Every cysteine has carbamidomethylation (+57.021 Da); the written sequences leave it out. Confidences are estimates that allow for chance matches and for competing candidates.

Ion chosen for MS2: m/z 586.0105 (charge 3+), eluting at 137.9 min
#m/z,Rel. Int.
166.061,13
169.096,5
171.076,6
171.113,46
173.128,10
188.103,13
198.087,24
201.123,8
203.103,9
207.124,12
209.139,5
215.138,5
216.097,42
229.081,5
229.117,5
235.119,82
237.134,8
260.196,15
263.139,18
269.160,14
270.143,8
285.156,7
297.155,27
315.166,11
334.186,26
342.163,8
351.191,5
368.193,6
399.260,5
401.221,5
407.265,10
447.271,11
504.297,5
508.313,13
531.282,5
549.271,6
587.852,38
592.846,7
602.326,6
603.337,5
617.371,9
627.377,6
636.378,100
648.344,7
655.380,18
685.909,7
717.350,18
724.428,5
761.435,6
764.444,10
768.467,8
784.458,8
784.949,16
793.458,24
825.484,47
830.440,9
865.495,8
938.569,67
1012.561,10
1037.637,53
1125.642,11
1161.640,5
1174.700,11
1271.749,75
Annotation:
y(2) 260.196
y(3) 407.265
y(4) 508.313
y(5) 655.380
y(6) 768.467
y(7) 825.484
y(8) 938.569
y(9) 1037.637
y(10) 1174.700
y(10)^2+ 587.852
y(11) 1271.749
y(11)^2+ 636.378
y(12)^2+ 685.909
y(14)^2+ 793.458
b(2) 171.113
b(3) 285.156
y(11)-H2O^2+ 627.377
y(14)-H2O^2+ 784.458
y(14)-NH3^2+ 784.949
b(4)-H2O 368.193
b(7)-H2O^2+ 351.191
int. TV-CO 173.128
int. NT-CO 188.103
int. NT-H2O 198.087
int. TV 201.123
int. PH-CO 207.124
int. HV-CO 209.139
int. NT 216.097
int. PH 235.119
int. HV 237.134
int. NTV-H2O 297.155
int. NTV 315.166
int. VPH 334.186
int. PHVI 447.271
Sequences that fit:
- GINTVPHVIGLFTFLK (confidence 99%)
Modifications: none | Molecular formula: C85H134N20O20 | Calculated monoisotopic mass: 1755.0083 Da | Species: Aquifex aeolicus

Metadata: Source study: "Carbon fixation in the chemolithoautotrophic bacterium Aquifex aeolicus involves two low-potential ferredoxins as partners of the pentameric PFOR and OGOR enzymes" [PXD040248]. This one is from Aquifex aeolicus. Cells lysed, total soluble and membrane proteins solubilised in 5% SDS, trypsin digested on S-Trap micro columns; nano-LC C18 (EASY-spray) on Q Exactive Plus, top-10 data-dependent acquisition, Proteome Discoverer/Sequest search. Protease for the digest: trypsin. How were the ions fragmented? By HCD.